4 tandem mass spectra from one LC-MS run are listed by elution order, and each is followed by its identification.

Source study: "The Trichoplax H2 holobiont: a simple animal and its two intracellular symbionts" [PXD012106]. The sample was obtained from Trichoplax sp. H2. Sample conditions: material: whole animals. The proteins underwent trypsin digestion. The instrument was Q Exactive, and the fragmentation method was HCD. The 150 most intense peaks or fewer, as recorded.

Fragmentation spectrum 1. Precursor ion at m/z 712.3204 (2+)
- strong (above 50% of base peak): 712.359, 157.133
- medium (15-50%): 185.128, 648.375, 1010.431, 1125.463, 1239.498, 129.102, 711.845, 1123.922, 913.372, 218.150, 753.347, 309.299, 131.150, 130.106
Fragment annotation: y1-H2O (129.102); a2 (157.133); b2 (185.128); y2 (218.150); y6 (753.347); y8 (1010.431); y9 (1125.463); y10 (1239.498)
Likeliest peptide: IANDQEEDYQAK - 90%
Modified residues: none
Observed mass: 1422.626 Da

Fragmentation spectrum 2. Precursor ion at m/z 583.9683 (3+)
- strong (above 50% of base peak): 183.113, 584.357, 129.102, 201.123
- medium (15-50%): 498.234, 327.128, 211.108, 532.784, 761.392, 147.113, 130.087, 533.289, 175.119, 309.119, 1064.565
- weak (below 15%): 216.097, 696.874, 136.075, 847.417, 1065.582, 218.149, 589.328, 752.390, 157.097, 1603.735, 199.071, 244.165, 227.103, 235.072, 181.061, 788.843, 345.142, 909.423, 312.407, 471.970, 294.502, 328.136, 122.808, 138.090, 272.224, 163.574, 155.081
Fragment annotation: y1-H2O (129.102); y1-NH3 (130.087); immonium Y (136.075); y1 (147.113); a2 (201.123); b2-H2O (211.108); y2 (218.149); internal ESQ-H2O (327.128); internal ESQ (345.142); y9²⁺ (532.784); y9²⁺ 13C (533.289); y10²⁺ (589.328); y12²⁺ (696.874); y13-H2O²⁺ (752.390); y13²⁺ (761.392); y9 (1064.565)
Likeliest peptide: EVESQLPEKTEYVAK - 90%
Modified residues: none
Observed mass: 1748.883 Da

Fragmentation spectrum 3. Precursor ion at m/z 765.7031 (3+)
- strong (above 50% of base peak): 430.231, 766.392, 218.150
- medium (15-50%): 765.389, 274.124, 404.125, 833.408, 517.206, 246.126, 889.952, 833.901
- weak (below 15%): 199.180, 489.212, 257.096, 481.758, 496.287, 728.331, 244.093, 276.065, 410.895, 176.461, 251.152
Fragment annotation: y2 (218.150); internal DQ (244.093); a2 (246.126); internal HL (251.152); b2 (274.124); internal C[+57.0215]D (276.065); internal C[+57.0215]DQ (404.125); y4 (430.231); a4 (489.212); b4 (517.206); y16²⁺ (833.408); y17²⁺ (889.952)
Likeliest peptide: IC[+57.0215]DQISDAVLDAHLAQDPDAK - 90%
Modified residues: carbamidomethylation on C2
Observed mass: 2294.087 Da

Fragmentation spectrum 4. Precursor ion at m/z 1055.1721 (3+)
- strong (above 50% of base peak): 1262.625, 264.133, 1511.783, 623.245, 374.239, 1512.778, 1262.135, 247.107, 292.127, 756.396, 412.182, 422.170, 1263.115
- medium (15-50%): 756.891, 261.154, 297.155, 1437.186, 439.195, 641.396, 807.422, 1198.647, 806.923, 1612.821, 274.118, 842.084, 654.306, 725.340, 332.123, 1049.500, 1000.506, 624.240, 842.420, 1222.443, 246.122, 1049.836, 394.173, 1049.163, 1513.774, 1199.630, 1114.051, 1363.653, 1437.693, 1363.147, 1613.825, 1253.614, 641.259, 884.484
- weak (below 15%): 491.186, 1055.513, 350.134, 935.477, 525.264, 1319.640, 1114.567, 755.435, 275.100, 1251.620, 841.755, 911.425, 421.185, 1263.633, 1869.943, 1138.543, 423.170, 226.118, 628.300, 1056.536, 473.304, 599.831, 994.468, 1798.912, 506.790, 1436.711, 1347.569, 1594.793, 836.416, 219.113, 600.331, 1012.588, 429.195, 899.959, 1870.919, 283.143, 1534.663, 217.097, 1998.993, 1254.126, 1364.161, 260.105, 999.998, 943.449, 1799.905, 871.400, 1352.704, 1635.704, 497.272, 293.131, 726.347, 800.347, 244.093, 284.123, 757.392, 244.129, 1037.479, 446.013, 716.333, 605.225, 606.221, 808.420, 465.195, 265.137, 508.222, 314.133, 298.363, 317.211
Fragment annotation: internal QD (244.093); y2-NH3 (244.129); y2 (261.154); a2 (264.133); a2 13C (265.137); b2-H2O (274.118); b2-NH3 (275.100); internal DPA (284.123); b2 (292.127); b2 13C (293.131); internal PAQ (297.155); internal PTD (314.133); internal FSD-H2O (332.123); internal FSD (350.134); y3 (374.239); internal DPAQ (412.182); b3-H2O (421.185); b3-NH3 (422.170); b3-NH3 13C (423.170); internal DLEA (429.195); b3 (439.195); y4 (473.304); y9²⁺ (506.790); b4-H2O (508.222); internal PAQDL (525.264); y10²⁺ (599.831); y10²⁺ 13C (600.331); b5-H2O (623.245); b5-NH3 (624.240); b5 (641.259); y6 (641.396); internal PAQDLE (654.306); y7 (755.435); y13²⁺ (756.396); y13²⁺ 13C (756.891); y13²⁺ 13C2 (757.392); y14²⁺ (806.923); y14²⁺ 13C (807.422); y8 (884.484); y15²⁺ (899.959); y16²⁺ (935.477); y17²⁺ (999.998); y9 (1012.588); precursor-H2O³⁺ (1049.163); precursor-H2O³⁺ 13C (1049.500); precursor-H2O³⁺ 13C2 (1049.836); y19²⁺ (1114.051); y10 (1198.647); y22-NH3²⁺ (1253.614); y22-NH3²⁺ 13C (1254.126); y22²⁺ (1262.135); y23²⁺ (1319.640); b12-H2O (1347.569); y24²⁺ (1363.147); y24²⁺ 13C (1363.653); y24²⁺ 13C2 (1364.161); y25²⁺ (1436.711); y13 (1511.783); y13 13C (1512.778); y13 13C2 (1513.774); b13-NH3 (1534.663); y14-H2O (1594.793); y14 (1612.821); y14 13C (1613.825); b14-NH3 (1635.704); y15 (1798.912); y15 13C (1799.905); y16 (1869.943); y17 (1998.993)
Likeliest peptide: QYFSDPAQDLEAWTPTDWKENPAVLNK - 99%
Modified residues: none
Observed mass: 3162.494 Da